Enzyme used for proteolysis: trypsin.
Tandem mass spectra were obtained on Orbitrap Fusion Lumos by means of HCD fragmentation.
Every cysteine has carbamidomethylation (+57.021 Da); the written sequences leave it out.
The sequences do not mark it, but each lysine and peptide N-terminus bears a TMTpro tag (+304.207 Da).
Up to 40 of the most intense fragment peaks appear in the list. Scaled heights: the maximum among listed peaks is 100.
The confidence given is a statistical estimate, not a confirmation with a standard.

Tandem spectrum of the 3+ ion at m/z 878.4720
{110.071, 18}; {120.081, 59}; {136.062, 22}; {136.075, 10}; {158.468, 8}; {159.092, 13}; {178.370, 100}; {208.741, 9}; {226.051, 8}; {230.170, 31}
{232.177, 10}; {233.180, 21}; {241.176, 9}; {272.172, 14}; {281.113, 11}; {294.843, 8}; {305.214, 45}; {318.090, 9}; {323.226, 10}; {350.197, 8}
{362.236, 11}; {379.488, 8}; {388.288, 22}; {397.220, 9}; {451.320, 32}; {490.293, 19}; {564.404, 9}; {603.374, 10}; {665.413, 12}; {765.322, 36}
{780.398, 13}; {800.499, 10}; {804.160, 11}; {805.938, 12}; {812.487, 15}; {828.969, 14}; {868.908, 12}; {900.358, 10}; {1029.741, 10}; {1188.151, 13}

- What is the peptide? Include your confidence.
  GQLS(ph)DDEKFLFVDK, probability 99%

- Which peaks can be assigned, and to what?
  120.08: imm F, 305.21: intact tag, 362.24: b1, 451.32: y1, 490.29: b2, 603.37: b3, 665.41: y3, 805.94: b9-H3PO4++, 812.49: y4